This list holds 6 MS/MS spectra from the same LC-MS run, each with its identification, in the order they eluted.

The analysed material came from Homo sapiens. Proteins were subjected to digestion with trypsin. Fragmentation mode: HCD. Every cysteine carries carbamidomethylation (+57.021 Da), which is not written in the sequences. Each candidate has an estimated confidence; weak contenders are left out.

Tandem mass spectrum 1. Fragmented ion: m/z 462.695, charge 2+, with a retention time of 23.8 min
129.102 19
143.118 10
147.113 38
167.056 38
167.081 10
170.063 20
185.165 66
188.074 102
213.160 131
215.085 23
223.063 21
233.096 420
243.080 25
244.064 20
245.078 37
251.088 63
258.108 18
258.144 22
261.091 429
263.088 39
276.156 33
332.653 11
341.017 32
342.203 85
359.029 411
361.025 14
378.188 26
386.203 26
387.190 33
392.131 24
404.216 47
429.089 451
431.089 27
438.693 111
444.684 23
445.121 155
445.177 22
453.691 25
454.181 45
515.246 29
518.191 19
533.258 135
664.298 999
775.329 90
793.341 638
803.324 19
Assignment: MEMEQEK
Certainty: 0.99
Could also be: -
Modifications: none
Calculated mass: 923.3729 Da
Bond coverage: 6 of 6
Assignments:
* 129.10 = y1-H2O
* 147.11 = y1
* 233.10 = a2
* 243.08 = b2-H2O
* 258.11 = internal EQ
* 258.14 = y2-H2O
* 261.09 = b2
* 276.16 = y2
* 332.65 = y5++
* 386.20 = y3-H2O
* 387.19 = y3-NH3
* 392.13 = b3
* 404.22 = y3
* 453.69 = precursor-H2O++
* 454.18 = precursor-NH3++
* 515.25 = y4-H2O
* 518.19 = internal EMEQ
* 533.26 = y4
* 664.30 = y5
* 775.33 = y6-H2O
* 793.34 = y6

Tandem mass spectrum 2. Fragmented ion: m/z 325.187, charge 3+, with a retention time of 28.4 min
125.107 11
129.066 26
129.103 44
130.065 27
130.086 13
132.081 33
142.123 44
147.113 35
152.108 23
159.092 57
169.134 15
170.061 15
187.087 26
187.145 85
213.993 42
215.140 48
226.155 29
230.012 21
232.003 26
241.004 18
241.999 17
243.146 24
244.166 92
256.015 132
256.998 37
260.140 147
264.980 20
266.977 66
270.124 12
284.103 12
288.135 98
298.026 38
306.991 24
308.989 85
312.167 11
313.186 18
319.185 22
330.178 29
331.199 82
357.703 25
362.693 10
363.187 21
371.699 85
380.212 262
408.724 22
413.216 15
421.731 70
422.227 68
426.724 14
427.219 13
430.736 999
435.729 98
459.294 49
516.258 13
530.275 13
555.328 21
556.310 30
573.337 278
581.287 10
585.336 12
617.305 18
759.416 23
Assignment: LTWNKSPK
Certainty: 0.99
Could also be: -
Modifications: none
Calculated mass: 972.5393 Da
Bond coverage: 7 of 7
Assignments:
* 129.10 = y1-H2O
* 130.09 = y1-NH3
* 147.11 = y1
* 159.09 = immonium W
* 187.15 = a2
* 215.14 = b2
* 226.16 = y2-H2O
* 243.15 = internal NK
* 244.17 = y2
* 260.14 = internal TW-CO
* 270.12 = internal TW-H2O
* 288.14 = internal TW
* 312.17 = internal NKS-H2O
* 313.19 = y3-H2O
* 319.19 = precursor-H2O+++
* 330.18 = internal NKS
* 331.20 = y3
* 371.70 = y6-NH3++
* 380.21 = y6++
* 421.73 = y7-H2O++
* 422.23 = y7-NH3++
* 430.74 = y7++
* 459.29 = y4
* 516.26 = internal WNKS
* 530.28 = internal TWNK
* 555.33 = y5-H2O
* 556.31 = y5-NH3
* 573.34 = y5
* 759.42 = y6

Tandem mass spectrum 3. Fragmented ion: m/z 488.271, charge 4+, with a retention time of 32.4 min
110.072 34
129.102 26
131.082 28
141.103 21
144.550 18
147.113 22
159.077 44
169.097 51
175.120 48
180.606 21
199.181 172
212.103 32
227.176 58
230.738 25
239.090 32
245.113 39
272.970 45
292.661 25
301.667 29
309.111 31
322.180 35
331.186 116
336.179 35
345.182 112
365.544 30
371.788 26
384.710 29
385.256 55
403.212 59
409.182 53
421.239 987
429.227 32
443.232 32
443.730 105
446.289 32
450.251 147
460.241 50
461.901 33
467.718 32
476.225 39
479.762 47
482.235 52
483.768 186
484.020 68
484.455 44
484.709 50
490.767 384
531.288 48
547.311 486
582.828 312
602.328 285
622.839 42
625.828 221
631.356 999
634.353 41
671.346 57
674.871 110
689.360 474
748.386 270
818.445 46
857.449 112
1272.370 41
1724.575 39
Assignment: SRSLSASPALGSTKEFRR
Certainty: 0.90
Could also be: -
Modifications: none
Calculated mass: 1949.0443 Da
Bond coverage: 7 of 17
Assignments:
* 131.08 = internal SA-CO
* 141.10 = internal PA-CO
* 159.08 = internal SA
* 169.10 = internal PA
* 175.12 = y1
* 292.66 = b6-H2O++
* 301.67 = b6++
* 336.18 = b7-H2O++
* 345.18 = b7++
* 421.24 = y11+++
* 429.23 = b9++
* 450.25 = y12+++
* 483.77 = precursor-H2O++++
* 484.02 = precursor-H2O++++ isotope
* 490.77 = y8++
* 531.29 = b5
* 547.31 = y9++
* 582.83 = y10++
* 602.33 = b6
* 622.84 = y11-NH3++
* 631.36 = y11++
* 671.35 = b7-H2O
* 674.87 = y12++
* 689.36 = b7
* 857.45 = b9

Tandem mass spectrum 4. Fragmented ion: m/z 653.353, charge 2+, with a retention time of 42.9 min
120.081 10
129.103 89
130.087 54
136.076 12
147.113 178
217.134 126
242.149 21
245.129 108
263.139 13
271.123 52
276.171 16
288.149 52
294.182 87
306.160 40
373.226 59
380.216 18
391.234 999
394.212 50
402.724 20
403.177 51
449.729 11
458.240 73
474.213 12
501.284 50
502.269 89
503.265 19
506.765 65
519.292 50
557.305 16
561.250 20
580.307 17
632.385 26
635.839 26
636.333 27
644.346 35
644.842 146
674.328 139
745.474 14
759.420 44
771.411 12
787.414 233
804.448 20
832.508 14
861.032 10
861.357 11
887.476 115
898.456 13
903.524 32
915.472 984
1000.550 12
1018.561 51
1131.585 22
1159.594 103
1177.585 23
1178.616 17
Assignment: MRDASLLQPFK
Certainty: 0.99
Could also be: -
Modifications: none
Calculated mass: 1304.6911 Da
Bond coverage: 9 of 10
Assignments:
* 120.08 = immonium F
* 129.10 = y1-H2O
* 130.09 = y1-NH3
* 147.11 = y1
* 217.13 = internal PF-CO
* 242.15 = internal LQ
* 245.13 = internal PF
* 271.12 = b2-NH3
* 276.17 = y2-H2O
* 288.15 = b2
* 294.18 = y2
* 373.23 = y3-H2O
* 391.23 = y3
* 394.21 = b7++
* 403.18 = b3
* 449.73 = b8-NH3++
* 458.24 = b8++
* 474.21 = b4
* 501.28 = y4-H2O
* 502.27 = y4-NH3
* 506.77 = b9++
* 519.29 = y4
* 561.25 = b5
* 580.31 = b10++
* 632.39 = y5
* 644.35 = precursor-H2O++
* 644.84 = precursor-NH3++
* 674.33 = b6
* 759.42 = a7
* 787.41 = b7
* 887.48 = a8
* 898.46 = b8-NH3
* 903.52 = y8
* 915.47 = b8
* 1000.55 = y9-H2O
* 1018.56 = y9
* 1159.59 = b10

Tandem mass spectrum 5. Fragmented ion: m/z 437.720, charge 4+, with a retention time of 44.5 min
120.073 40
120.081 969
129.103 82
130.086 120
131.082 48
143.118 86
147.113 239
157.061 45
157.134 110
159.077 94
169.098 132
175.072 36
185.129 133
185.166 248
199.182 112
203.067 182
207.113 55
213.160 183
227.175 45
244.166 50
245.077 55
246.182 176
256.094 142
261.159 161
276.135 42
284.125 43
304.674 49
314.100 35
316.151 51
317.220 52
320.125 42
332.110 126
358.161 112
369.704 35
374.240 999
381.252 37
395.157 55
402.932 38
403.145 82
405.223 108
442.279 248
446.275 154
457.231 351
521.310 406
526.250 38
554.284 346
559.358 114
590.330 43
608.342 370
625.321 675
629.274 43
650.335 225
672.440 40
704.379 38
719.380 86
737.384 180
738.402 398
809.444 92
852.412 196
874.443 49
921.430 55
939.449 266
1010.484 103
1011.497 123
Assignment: VLEDPAIASDESFGAVK
Certainty: 0.90
Could also be: -
Modifications: none
Calculated mass: 1746.8676 Da
Bond coverage: 14 of 16
Assignments:
* 120.08 = immonium F
* 129.10 = y1-H2O
* 130.09 = y1-NH3
* 131.08 = internal AS-CO
* 147.11 = y1
* 157.13 = internal AI-CO
* 159.08 = internal AS
* 169.10 = internal PA
* 175.07 = internal SD-CO
* 185.13 = internal AI
* 185.17 = a2
* 203.07 = internal SD
* 213.16 = b2
* 245.08 = internal ED
* 246.18 = y2
* 261.16 = y5++
* 276.14 = internal FGA
* 284.13 = internal DPA
* 304.67 = y6++
* 314.10 = internal SDE-H2O
* 317.22 = y3
* 332.11 = internal SDE
* 358.16 = internal LED
* 374.24 = y4
* 403.15 = internal ASDE
* 457.23 = b4
* 521.31 = y5
* 554.28 = b5
* 590.33 = y6-H2O
* 608.34 = y6
* 625.32 = b6
* 719.38 = y7-H2O
* 737.38 = y7
* 738.40 = b7
* 809.44 = b8
* 852.41 = y8
* 874.44 = precursor++
* 921.43 = y9-H2O
* 939.45 = y9
* 1010.48 = y10
* 1011.50 = b10

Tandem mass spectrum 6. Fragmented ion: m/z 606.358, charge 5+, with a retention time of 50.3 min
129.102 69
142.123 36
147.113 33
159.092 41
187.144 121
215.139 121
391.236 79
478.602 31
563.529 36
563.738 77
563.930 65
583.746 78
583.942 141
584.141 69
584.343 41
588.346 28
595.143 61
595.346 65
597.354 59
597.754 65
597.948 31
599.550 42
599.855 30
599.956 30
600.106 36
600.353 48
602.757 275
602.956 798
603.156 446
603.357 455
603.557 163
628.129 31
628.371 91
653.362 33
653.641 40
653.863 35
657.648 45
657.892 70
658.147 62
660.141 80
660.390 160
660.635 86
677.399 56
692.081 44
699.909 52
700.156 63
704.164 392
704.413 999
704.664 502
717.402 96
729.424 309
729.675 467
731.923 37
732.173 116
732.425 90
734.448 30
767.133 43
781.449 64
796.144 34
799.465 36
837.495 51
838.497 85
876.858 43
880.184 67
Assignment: LTWNKSPKSVLVIKKMRDASLLQPFK
Certainty: 0.90
Could also be: -
Modifications: none
Calculated mass: 3026.7467 Da
Bond coverage: 10 of 25
Assignments:
* 129.10 = y1-H2O
* 147.11 = y1
* 159.09 = immonium W
* 187.14 = a2
* 215.14 = b2
* 391.24 = y3
* 478.60 = y12+++
* 563.53 = y24^5
* 602.76 = precursor-H2O^5
* 602.96 = precursor-NH3^5
* 603.16 = precursor-NH3^5 isotope
* 603.36 = precursor-NH3^5 2nd isotope
* 603.56 = precursor-NH3^5 3rd isotope
* 653.36 = y11++
* 653.86 = y11++ isotope
* 677.40 = b12++
* 717.40 = y12++
* 734.45 = y19+++
* 781.45 = y13++
* 799.47 = b21+++
* 838.50 = y22+++